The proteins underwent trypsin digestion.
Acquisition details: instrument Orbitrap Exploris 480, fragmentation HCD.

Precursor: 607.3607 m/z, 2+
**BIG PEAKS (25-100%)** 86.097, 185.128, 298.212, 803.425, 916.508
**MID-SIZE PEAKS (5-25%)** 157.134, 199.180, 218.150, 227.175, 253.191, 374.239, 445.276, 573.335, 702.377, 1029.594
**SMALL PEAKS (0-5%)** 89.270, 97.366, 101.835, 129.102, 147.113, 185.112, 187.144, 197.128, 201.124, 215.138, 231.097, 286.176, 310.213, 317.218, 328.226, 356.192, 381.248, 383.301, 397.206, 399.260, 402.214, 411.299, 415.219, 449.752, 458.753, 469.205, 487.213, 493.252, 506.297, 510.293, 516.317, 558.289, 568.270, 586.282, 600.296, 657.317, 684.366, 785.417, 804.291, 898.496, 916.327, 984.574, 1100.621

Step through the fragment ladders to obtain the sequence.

The precursor's neutral mass is 1212.707 Da, given m/z 607.3607 and charge 2+.

y ladder, read from the C-terminal end, beginning with water plus a proton (19.018):
y1 147.113: +128.095 = K
y2 218.150: +71.037 = A
y3 317.218: +99.068 = V
y4 374.239: +57.021 = G
y5 445.276: +71.037 = A
y6 516.317: +71.041 = A
y7 573.335: +57.018 = G
y8 702.377: +129.042 = E
y9 803.425: +101.048 = T
y10 916.508: +113.083 = L/I
y11 1029.594: +113.086 = L/I
y12 1100.621: +71.027 = A
Gap between the last y ion and the whole peptide (MH+): 113.09 = L/I

Here is the b series, read from the N-terminus and starting from a proton (1.007):
b2 185.128: +184.121 = a gap (could be A + L/I, in either order)
b3 298.212: +113.084 = L/I
b4 411.299: +113.087 = L/I

Matched to LAIITEGAAGVAK, 1212.708 Da calc. The mass differences alone cannot distinguish L from I.

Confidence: 0.99
Fragment assignments: imm(L/I) at 86.097, y1-H2O at 129.102, y1 at 147.113, a2 at 157.134, b2 at 185.128, int. IT-CO at 187.144, int. IT-H2O at 197.128, int. II-CO at 199.180, y2-NH3 at 201.124, int. IT at 215.138, y2 at 218.150, int. II at 227.175, int. TE at 231.097, b3 at 298.212, y3 at 317.218, y4 at 374.239, a4 at 383.301, int. AIIT at 399.260, y9²⁺ at 402.214, b4 at 411.299, y5 at 445.276, y10-H2O²⁺ at 449.752, y11-H2O²⁺ at 506.297, y6 at 516.317, y7 at 573.335, y8-H2O at 684.366, y8 at 702.377, y9-H2O at 785.417, y9 at 803.425, y10-H2O at 898.496, y10 at 916.508, y11 at 1029.594, y12 at 1100.621